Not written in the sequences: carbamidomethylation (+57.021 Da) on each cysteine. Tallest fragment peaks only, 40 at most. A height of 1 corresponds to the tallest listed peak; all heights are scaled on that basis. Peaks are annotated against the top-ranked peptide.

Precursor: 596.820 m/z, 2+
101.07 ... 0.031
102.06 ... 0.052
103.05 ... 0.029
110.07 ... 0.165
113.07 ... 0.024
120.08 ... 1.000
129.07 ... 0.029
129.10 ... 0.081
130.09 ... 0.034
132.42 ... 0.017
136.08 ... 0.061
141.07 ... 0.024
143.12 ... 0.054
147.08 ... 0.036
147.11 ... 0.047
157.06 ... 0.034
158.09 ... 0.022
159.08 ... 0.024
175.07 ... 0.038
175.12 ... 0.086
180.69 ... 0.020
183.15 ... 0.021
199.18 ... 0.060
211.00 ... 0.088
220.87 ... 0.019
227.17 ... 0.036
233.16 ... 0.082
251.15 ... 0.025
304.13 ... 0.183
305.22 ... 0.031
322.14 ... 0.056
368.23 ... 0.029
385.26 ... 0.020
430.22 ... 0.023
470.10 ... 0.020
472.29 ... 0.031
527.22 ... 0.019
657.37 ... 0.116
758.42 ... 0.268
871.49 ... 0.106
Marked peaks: y1 (175.12) | y3 (385.26) | y4 (472.29) | y6 (657.37) | y7 (758.42) | b2 (175.07) | b3 (322.14) | y1-NH3 (158.09) | y3-NH3 (368.23) | b2-H2O (157.06) | b3-H2O (304.13) | a2 (147.08) | internal-TG-H2O (141.07) | internal-TG (159.08) | Imm-Q (101.07) | Imm-F (120.08)
Hits:
1. SSFITGQSPLR [very strong, 99%]
Formula: C52H85N15O17; Bond coverage: 7 of 10; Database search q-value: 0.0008; Neutral mass: 1191.625 Da; Order not fixed by the main ion series: G6-Q7, P9-L10

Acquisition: Source species: Cupriavidus necator H16. Biotinylated promoter DNA on streptavidin magnetic beads pulled down proteins from French-press lysates. Eluates were separated by SDS-PAGE, then in-gel reduced, alkylated and trypsin-digested, and desalted on C18 StageTips. Analysis used a 50 cm C18 nanoLC column on a Q Exactive HF, DDA top10 HCD. Sample conditions: strain: Re2058/pCB113 (derived from H16); material: promoter pull-down eluate from crude protein extract; medium: mineral salts medium with canola oil and urea; treatment: promoter DNA pull-down. The digestion used trypsin. Spectra from Q Exactive HF. Note that fragments of known charge are reported as if singly charged.